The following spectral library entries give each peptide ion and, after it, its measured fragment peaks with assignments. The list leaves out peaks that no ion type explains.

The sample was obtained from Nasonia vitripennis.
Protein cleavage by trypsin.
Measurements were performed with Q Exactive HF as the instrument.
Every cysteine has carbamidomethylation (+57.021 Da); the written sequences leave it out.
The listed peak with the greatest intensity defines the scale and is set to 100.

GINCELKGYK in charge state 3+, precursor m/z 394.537
84.045 4 imm. E-H2O
84.081 18 imm. K-NH3
86.097 65 imm. L/I
87.056 5 imm. N
102.055 5 imm. E
129.102 30 y1-H2O
130.086 15 y1-NH3
136.076 14 imm. Y
143.118 100 a2
147.113 29 y1
171.113 19 b2
275.079 4 internal-NC
285.156 5 b3
367.196 8 y3
428.250 3 internal-ELKG
449.228 9 y7 2+
497.737 7 y8-NH3 2+
506.250 13 y8 2+
608.369 4 y5
737.419 6 y6
Assignment confidence: 99%

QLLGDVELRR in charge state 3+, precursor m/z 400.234
84.045 5 imm. E-H2O
86.097 100 imm. L/I
88.039 4 imm. D
101.071 3 a1
102.055 3 imm. E
112.087 4 imm. R-NH3
175.119 24 y1
214.155 8 a2
222.655 16 y3 2+
224.139 6 b2-H2O
242.150 3 b2
286.141 3 internal-LGD
336.710 34 y5 2+
422.734 68 y7 2+
479.276 59 y8 2+
509.270 7 b5-H2O
535.817 6 y9 2+
556.319 5 y4-NH3
Assignment confidence: 99%

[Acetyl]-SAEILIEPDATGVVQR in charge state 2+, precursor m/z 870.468
175.119 8 y1
183.076 11 b2-H2O
199.180 5 internal-IL-CO
201.087 23 b2
215.138 3 internal-EI-CO
227.176 6 internal-IL
228.134 3 internal-VQ
243.132 4 internal-EI
302.136 3 a3
303.177 3 y2
312.119 2 b3-H2O
330.129 83 b3
356.218 3 internal-EIL
402.246 6 y3
415.219 10 a4
425.205 4 b4-H2O
443.213 100 b4
556.297 52 b5
558.340 4 y5
659.384 4 y6
669.383 8 b6
730.422 21 y7
780.419 2 b7-H2O
845.442 2 y8
942.500 100 y9
1053.529 7 y10-H2O
1071.543 57 y10
1184.627 38 y11
1297.715 21 y12
Assignment confidence: 90%

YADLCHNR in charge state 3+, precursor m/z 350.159
86.097 41 imm. L/I
110.071 25 imm. H
112.087 3 imm. R-NH3
133.043 6 imm. C(cam)
136.075 100 imm. Y
159.077 5 internal-AD-CO
175.119 17 y1
187.071 4 internal-AD
207.112 12 a2
272.135 2 y2-NH3
289.161 10 y2
293.628 9 y4 2+
407.685 12 y6 2+
426.221 19 y3
443.202 13 y7 2+
569.230 2 y4-NH3
586.250 23 y4
699.335 6 y5
Assignment confidence: 99%

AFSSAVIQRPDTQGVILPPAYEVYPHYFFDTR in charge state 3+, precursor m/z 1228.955
266.150 5 internal-PPA
276.166 38 y2
429.212 6 internal-PPAY
446.207 5 b5-H2O
464.211 6 b5
541.752 5 y8 2+
545.271 4 b6-H2O
558.254 10 internal-PPAYE
563.281 9 b6
598.287 4 internal-PDTQGV
657.323 10 internal-PPAYEV
676.364 5 b7
685.330 6 y5
721.360 4 b14-NH3 2+
729.869 20 b14 2+
770.401 5 b15-H2O 2+
779.402 18 b15 2+
804.431 4 b8
835.943 7 b16 2+
848.391 6 y6
902.922 4 y14 2+
951.446 100 y15 2+
960.524 18 b9
985.452 4 y7
1007.990 4 y16 2+
1008.489 6 y16 2+ M+1
1082.503 39 y8
1172.608 9 b11
1245.566 20 y9
1344.636 9 y10
1401.703 3 b13
1458.724 6 b14
1473.681 9 y11
1557.801 14 b15
1636.749 9 y12
1642.886 4 a16
1670.885 21 b16
1705.340 4 b30 2+
1707.788 6 y13
1755.975 18 a17
1783.975 90 b17
1804.840 27 y14
1884.873 5 y15-NH3
1901.895 92 y15
2014.969 7 y16
Assignment confidence: 99%